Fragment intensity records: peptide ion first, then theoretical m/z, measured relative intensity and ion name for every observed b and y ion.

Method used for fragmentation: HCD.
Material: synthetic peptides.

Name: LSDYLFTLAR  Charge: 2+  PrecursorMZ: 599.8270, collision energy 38
175.119 ... 300 [y1]
201.123 ... 200 [b2]
246.156 ... 100 [y2]
316.150 ... 320 [b3]
359.240 ... 110 [y3]
460.288 ... 350 [y4]
479.214 ... 70 [b4]
607.356 ... 1000 [y5]
720.440 ... 610 [y6]
883.504 ... 420 [y7]
998.531 ... 430 [y8]
1085.563 ... 390 [y9]

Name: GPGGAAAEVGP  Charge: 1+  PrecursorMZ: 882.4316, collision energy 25
173.092 ... 20 [y2]
272.160 ... 30 [y3]
340.162 ... 70 [b5]
401.203 ... 10 [y4]
411.199 ... 170 [b6]
472.240 ... 30 [y5]
482.236 ... 240 [b7]
543.277 ... 30 [y6]
611.278 ... 490 [b8]
671.336 ... 10 [y8]
710.347 ... 1000 [b9]
728.357 ... 20 [y9]
767.368 ... 420 [b10]

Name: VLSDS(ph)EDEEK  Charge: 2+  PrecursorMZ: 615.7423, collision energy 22
147.113 ... 40 [y1]
213.160 ... 560 [b2]
276.155 ... 40 [y2]
300.192 ... 50 [b3]
405.198 ... 30 [y3]
415.219 ... 20 [b4]
509.666 ... 120 [y8++]
520.225 ... 30 [y4]
566.208 ... 180 [y9++]
649.268 ... 20 [y5]
816.266 ... 50 [y6]
826.287 ... 20 [b7]
931.293 ... 70 [y7]
955.329 ... 20 [b8]
1018.325 ... 1000 [y8]
1084.372 ... 20 [b9]
1131.409 ... 70 [y9]

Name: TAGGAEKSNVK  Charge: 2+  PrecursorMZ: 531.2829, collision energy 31
147.113 ... 310 [y1]
173.092 ... 330 [b2]
230.114 ... 100 [b3]
246.181 ... 80 [y2]
287.135 ... 50 [b4]
416.730 ... 140 [y8++]
445.241 ... 1000 [y9++]
447.256 ... 180 [y4]
480.759 ... 720 [y10++]
575.351 ... 170 [y5]
704.394 ... 130 [y6]
775.431 ... 60 [y7]
816.385 ... 60 [b9]
832.452 ... 170 [y8]
889.474 ... 840 [y9]
915.453 ... 110 [b10]
960.511 ... 120 [y10]

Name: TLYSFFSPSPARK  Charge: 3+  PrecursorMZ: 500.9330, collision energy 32
147.113 ... 20 [y1]
215.139 ... 300 [b2]
236.156 ... 40 [y4++]
279.672 ... 10 [y5++]
328.198 ... 180 [y6++]
371.714 ... 120 [y7++]
378.202 ... 20 [b3]
445.248 ... 80 [y8++]
471.304 ... 300 [y4]
518.782 ... 110 [y9++]
558.336 ... 160 [y5]
562.298 ... 170 [y10++]
643.830 ... 270 [y11++]
655.389 ... 1000 [y6]
700.372 ... 10 [y12++]
742.421 ... 620 [y7]
889.489 ... 330 [y8]
1036.557 ... 90 [y9]
1123.589 ... 60 [y10]

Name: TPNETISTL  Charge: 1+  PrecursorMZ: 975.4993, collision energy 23
199.108 ... 30 [b2]
313.151 ... 30 [b3]
320.182 ... 20 [y3]
442.193 ... 290 [b4]
534.313 ... 40 [y5]
543.241 ... 420 [b5]
656.325 ... 1000 [b6]
663.356 ... 40 [y6]
743.357 ... 480 [b7]
777.399 ... 80 [y7]
844.405 ... 350 [b8]
874.452 ... 60 [y8]

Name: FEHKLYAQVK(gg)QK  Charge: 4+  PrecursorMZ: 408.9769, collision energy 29
147.113 ... 640 [y1]
271.640 ... 70 [b4++]
275.171 ... 810 [y2]
277.118 ... 480 [b2]
297.157 ... 360 [b7+++]
308.692 ... 50 [y4++]
328.182 ... 180 [b5++]
339.843 ... 50 [b8+++]
407.243 ... 90 [y9+++]
408.240 ... 60 [y6++]
409.713 ... 380 [b6++]
414.177 ... 380 [b3]
445.232 ... 760 [b7++]
509.261 ... 650 [b8++]
517.309 ... 1000 [y3]
542.272 ... 230 [b4]
558.795 ... 720 [b9++]
616.378 ... 280 [y4]
655.356 ... 400 [b5]
818.420 ... 300 [b6]
889.457 ... 200 [b7]
1017.515 ... 270 [b8]
1116.584 ... 90 [b9]

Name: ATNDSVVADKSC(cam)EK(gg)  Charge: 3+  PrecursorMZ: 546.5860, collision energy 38
173.092 ... 610 [b2]
261.156 ... 590 [y1]
287.135 ... 30 [b3]
383.182 ... 20 [y5++]
390.198 ... 100 [y2]
402.162 ... 60 [b4]
476.214 ... 60 [y7++]
489.194 ... 40 [b5]
525.748 ... 110 [y8++]
550.229 ... 250 [y3]
588.262 ... 40 [b6]
618.798 ... 20 [y10++]
637.261 ... 370 [y4]
676.312 ... 80 [y11++]
765.356 ... 320 [y5]
880.383 ... 490 [y6]
951.420 ... 1000 [y7]
1050.488 ... 710 [y8]
1149.557 ... 100 [y9]
1236.589 ... 60 [y10]
1351.616 ... 20 [y11]

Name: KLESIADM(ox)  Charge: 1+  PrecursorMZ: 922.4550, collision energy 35
166.053 ... 530 [y1]
242.186 ... 320 [b2]
281.080 ... 660 [y2]
352.117 ... 630 [y3]
371.229 ... 710 [b3]
458.261 ... 490 [b4]
465.201 ... 160 [y4]
552.233 ... 100 [y5]
571.345 ... 1000 [b5]
642.382 ... 530 [b6]
681.276 ... 40 [y6]
757.409 ... 750 [b7]

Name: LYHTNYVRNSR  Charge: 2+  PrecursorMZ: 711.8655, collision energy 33
175.119 ... 444 [y1]
262.151 ... 139 [y2]
277.155 ... 83 [b2]
376.194 ... 194 [y3]
414.214 ... 694 [b3]
454.738 ... 56 [y7++]
505.262 ... 139 [y8++]
515.261 ... 222 [b4]
532.295 ... 56 [y4]
573.792 ... 1000 [y9++]
624.810 ... 111 [b10++]
629.304 ... 56 [b5]
655.323 ... 417 [y10++]
792.367 ... 83 [b6]
794.427 ... 83 [y6]
891.436 ... 444 [b7]
908.470 ... 139 [y7]
1009.517 ... 194 [y8]
1161.580 ... 56 [b9]
1248.612 ... 194 [b10]

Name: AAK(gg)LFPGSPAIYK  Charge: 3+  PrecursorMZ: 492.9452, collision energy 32
143.081 ... 130 [b2]
147.113 ... 510 [y1]
296.179 ... 590 [y5++]
310.176 ... 790 [y2]
339.695 ... 50 [y6++]
385.219 ... 430 [b3]
416.732 ... 760 [y8++]
423.260 ... 340 [y3]
494.297 ... 260 [y4]
498.303 ... 460 [b4]
591.350 ... 1000 [y5]
645.372 ... 790 [b5]
678.382 ... 260 [y6]
735.404 ... 590 [y7]
799.446 ... 190 [b7]
832.456 ... 870 [y8]
886.478 ... 60 [b8]
979.525 ... 60 [y9]

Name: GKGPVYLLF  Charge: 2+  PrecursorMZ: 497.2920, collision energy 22
166.086 ... 900 [y1]
186.124 ... 80 [b2]
279.170 ... 370 [y2]
358.211 ... 140 [b7++]
392.254 ... 40 [y3]
414.753 ... 180 [b8++]
439.266 ... 130 [b5]
555.318 ... 70 [y4]
602.330 ... 130 [b6]
715.414 ... 720 [b7]
808.460 ... 40 [y7]
828.498 ... 1000 [b8]